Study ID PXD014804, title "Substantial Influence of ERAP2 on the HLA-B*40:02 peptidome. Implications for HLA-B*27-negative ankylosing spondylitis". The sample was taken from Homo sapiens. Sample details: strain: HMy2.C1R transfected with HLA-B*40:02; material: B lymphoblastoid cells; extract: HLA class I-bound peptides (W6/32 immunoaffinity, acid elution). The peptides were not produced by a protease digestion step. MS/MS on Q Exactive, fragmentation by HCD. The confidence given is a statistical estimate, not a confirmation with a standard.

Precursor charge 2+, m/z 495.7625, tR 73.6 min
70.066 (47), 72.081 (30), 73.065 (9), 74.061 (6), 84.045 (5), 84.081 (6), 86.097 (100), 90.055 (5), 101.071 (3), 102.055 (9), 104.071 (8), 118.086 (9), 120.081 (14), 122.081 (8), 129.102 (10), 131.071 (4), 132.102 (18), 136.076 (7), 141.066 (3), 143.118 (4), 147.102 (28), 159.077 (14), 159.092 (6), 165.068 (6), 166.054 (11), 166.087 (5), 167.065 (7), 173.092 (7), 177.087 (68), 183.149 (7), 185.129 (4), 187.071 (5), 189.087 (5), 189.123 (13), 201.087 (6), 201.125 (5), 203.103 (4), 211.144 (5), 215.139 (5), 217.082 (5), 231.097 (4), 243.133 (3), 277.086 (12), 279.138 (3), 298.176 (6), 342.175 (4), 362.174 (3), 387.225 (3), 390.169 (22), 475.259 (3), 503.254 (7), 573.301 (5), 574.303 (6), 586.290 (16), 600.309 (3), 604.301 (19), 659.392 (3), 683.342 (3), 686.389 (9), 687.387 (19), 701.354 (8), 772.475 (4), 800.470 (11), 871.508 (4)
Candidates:
- M(+15.99)ELITPISA (prob. 99%)
PTMs: oxidation on M1 | Chemical formula: C43H75N9O15S | Monoisotopic mass: 989.5103 Da | Backbone bonds with an ion: 7 of 8 | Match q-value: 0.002 | Species: Homo sapiens | Precursor neutral mass: 989.510 Da
Peaks accounted for:
70.066 47 imm(P)
72.081 30 ?
73.065 9 ?
74.061 6 imm(T)
84.045 5 imm(E-H2O)
84.081 6 ?
86.097 100 imm(L/I)
90.055 5 y1
101.071 3 ?
102.055 9 imm(E)
104.071 8 ?
118.086 9 ?
120.081 14 ?
122.081 8 ?
129.102 10 ?
131.071 4 ?
132.102 18 ?
136.076 7 ?
141.066 3 ?
143.118 4 ?
147.102 28 ?
159.077 14 y2-H2O
159.092 6 ?
165.068 6 ?
166.054 11 ?
166.087 5 ?
167.065 7 ?
173.092 7 ?
177.087 68 y2
183.149 7 internal PI-CO
185.129 4 ?
187.071 5 ?
189.087 5 ?
189.123 13 ?
201.087 6 ?
201.125 5 internal IS
203.103 4 ?
211.144 5 internal PI
215.139 5 internal IT
217.082 5 ?
231.097 4 ?
243.133 3 internal EL
277.086 12 b2
279.138 3 ?
298.176 6 internal PIS
342.175 4 ?
362.174 3 a3
387.225 3 y4
390.169 22 b3
475.259 3 a4
503.254 7 b4
573.301 5 ?
574.303 6 ?
586.290 16 b5-H2O
600.309 3 ?
604.301 19 b5
659.392 3 ?
683.342 3 b6-H2O
686.389 9 ?
687.387 19 ?
701.354 8 b6
772.475 4 ?
800.470 11 ?
871.508 4 ?